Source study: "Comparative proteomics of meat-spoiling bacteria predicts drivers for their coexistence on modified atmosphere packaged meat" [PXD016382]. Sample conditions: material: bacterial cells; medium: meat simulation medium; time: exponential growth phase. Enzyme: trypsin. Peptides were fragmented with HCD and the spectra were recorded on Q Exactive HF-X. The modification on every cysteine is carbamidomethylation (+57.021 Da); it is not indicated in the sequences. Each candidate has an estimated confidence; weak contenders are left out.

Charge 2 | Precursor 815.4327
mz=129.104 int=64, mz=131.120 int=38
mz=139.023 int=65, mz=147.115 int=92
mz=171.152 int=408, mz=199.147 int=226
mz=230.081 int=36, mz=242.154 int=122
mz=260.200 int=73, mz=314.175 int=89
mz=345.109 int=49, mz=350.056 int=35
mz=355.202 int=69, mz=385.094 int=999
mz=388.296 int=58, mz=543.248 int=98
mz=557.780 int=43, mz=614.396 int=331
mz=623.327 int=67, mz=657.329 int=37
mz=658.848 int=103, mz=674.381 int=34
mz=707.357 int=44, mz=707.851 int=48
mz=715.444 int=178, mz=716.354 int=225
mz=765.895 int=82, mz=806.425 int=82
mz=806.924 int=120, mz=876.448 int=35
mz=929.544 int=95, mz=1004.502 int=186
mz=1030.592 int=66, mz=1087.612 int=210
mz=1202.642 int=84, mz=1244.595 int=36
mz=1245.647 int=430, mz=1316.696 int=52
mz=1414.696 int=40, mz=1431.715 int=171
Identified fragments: [(147.115, "y1"), (260.200, "y2"), (388.296, "y3"), (614.396, "y5"), (715.444, "y6"), (929.544, "y8"), (1030.592, "y9"), (1087.612, "y10"), (1202.642, "y11"), (1316.696, "y12"), (658.848, "y12++"), (1431.715, "y13"), (716.354, "y13++"), (765.895, "y14++"), (199.147, "b2"), (314.175, "b3"), (543.248, "b5"), (129.104, "y1-H2O"), (1414.696, "y13-NH3"), (707.357, "y13-H2O++"), (707.851, "y13-NH3++"), (171.152, "a2"), (806.425, "precursor-H2O++"), (806.924, "precursor-NH3++"), (230.081, "internal DN"), (345.109, "internal DND"), (355.202, "internal PEK")]
Rank 1: VVDNDGTDVTPEKLK
Probability correct: 99%
PTMs: none
Elemental formula: C69H116N18O27
Calculated mass: 1628.8257 Da
Error: +15.4 ppm
Explained intensity: 60%
Cleavages seen: 12 of 14
Source protein: UPF0291 protein CKN69_07505 (CKN69_07505, A0A2R7ZZM5)
Organism: Carnobacterium divergens
Neutral mass: 1628.851 Da